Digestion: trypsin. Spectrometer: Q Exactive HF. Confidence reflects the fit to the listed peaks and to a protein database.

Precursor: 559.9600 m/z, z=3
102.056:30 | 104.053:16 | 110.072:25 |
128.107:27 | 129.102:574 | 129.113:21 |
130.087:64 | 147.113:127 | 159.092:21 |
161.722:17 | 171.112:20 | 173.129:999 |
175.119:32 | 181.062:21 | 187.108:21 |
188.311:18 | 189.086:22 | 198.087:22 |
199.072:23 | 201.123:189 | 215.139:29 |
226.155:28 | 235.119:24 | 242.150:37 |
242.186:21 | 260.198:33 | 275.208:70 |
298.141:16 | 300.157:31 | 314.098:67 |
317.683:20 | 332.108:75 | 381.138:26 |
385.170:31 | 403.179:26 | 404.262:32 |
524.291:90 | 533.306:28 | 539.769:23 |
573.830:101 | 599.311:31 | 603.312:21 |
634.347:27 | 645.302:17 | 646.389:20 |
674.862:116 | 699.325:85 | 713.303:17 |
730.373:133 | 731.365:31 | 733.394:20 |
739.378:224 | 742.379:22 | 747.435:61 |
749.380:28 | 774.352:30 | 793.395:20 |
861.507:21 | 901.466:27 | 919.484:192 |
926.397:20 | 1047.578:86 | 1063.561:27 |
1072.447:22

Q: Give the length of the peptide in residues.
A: A total of 16 residues.

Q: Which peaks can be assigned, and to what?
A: y1 +K (147.113) | y2 +K (275.208) | y6 (646.389) | y7 +T (747.435) | y9 +GD (919.484) | y10 +K (1047.578) | y10²⁺ (524.291) | y11²⁺ +V (573.830) | y13²⁺ +SD (674.862) | y14²⁺ +E (739.378) | b2 +SL (201.123) | y1-H2O (129.102) | y1-NH3 (130.087) | y9-H2O (901.466) | y14-H2O²⁺ (730.373) | a2 (173.129) | internal TS (189.086) | internal LK (242.186) | internal ESD-H2O (314.098) | internal ESD (332.108) | imm E (102.056)

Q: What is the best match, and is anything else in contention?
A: SLESDVKGDTSGNLKK (prob. 0.99)

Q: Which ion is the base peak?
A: What appears at m/z 173.129 is a2, namely the first 2 residues (SL), charge 1+, minus CO.

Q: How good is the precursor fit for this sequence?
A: Computed m/z 559.9600, giving 0.0 ppm error.